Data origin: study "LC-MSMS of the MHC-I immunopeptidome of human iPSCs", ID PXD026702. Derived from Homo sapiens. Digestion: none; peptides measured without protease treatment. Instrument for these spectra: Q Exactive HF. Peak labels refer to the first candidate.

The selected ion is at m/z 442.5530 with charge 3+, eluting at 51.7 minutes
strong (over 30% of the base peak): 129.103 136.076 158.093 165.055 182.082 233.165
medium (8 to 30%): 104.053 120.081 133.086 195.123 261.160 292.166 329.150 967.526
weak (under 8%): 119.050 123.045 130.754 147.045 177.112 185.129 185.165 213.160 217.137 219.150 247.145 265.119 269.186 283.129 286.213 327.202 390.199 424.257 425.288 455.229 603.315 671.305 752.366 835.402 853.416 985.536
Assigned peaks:
y1 +Y 182.08
y2 +T 283.13
b2 +YK 292.17
b3 +Y 455.23
b5 +TD 671.31
y2-H2O 265.12
y6-H2O 752.37
y7-H2O 853.42
imm(M) 104.05
imm(Y) 136.08
Interpretation: YKYTDKIMTY (confidence 0.99)
Mass error: -0.1 ppm
Share of listed intensity explained: 35%
Cleavages seen: 5 of 9
Source protein: Cytosolic purine 5'-nucleotidase (NT5C2, P49902)
Location: 253-262
Measured neutral mass: 1324.637 Da
Order taken from the database: Y1-K2, T4-D5, K6-M8